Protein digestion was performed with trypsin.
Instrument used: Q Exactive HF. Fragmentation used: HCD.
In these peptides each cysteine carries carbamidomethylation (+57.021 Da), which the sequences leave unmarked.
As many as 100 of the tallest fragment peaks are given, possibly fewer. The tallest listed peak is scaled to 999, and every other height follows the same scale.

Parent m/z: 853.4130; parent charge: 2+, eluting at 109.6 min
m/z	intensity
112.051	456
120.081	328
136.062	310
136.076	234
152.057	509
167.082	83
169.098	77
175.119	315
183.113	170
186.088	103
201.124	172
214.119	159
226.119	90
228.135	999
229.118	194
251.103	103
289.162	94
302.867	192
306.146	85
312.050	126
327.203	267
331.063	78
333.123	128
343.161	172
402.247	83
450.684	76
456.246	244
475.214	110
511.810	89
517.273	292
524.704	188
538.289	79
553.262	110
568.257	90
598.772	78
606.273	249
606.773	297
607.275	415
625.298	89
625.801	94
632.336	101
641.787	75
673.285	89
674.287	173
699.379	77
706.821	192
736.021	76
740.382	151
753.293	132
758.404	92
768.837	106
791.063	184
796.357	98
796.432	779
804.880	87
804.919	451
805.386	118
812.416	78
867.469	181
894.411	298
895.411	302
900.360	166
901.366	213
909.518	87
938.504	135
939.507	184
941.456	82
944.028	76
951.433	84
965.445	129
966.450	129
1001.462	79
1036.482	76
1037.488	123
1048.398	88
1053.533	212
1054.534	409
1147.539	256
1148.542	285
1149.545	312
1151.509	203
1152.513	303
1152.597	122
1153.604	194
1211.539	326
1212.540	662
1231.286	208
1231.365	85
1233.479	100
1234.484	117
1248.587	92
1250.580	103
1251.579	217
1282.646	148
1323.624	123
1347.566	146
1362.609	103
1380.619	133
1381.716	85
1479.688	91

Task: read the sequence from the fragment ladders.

The precursor ion (m/z 853.4130, charge 2+) has a neutral mass of 1704.811 Da.

Beginning at water plus a proton (19.018), read the y ions from the C-terminus:
y1 175.119: +156.101 = R
y2 289.162: +114.043 = N
y3 402.247: +113.085 = L/I
y4 517.273: +115.026 = D
y? 894.411: +377.138 = a gap of unknown composition
y? 965.445: +71.034 = A
y? 1036.482: +71.037 = A
y? 1151.509: +115.027 = D
y? 1250.580: +99.071 = V
Gap between the last y ion and the whole peptide (MH+): 455.24 = a gap of unknown composition

b ladder (N-terminus first), start = proton (1.007):
b2 228.135: +227.128 = a gap that fits A + R, or L/I + N, or Q + V (order open)
b3 327.203: +99.068 = V
b4 456.246: +129.043 = E
b? 812.416: +356.170 = a gap of unknown composition

Together the steps give (227.128 Da)VEVDAA(377.138 Da)DLNR, with each open stretch written as its mass. Any L could be I.

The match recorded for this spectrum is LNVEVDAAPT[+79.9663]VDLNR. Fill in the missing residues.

227.128 = LN (calculated 227.127)
377.138 = PT[+79.9663]V (calculated 377.135)
Its calculated mass is 1704.808 Da, and the precursor gives 1704.811.

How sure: almost certain
Fragment assignments:
175.119,y1+
228.135,b2+
289.162,y2+
327.203,b3+
343.161,int(NVE)
402.247,y3+
456.246,b4+
517.273,y4+
538.289,b5-NH3+
699.379,y6-H3PO4+
796.432,y7-H3PO4+
812.416,b8+
867.469,y8-H3PO4+
894.411,y7+
895.411,y7+ isotope
938.504,y9-H3PO4+
965.445,y8+
966.450,y8+ isotope
1036.482,y9+
1053.533,y10-H3PO4+
1151.509,y10+
1152.597,y11-H3PO4+
1250.580,y11+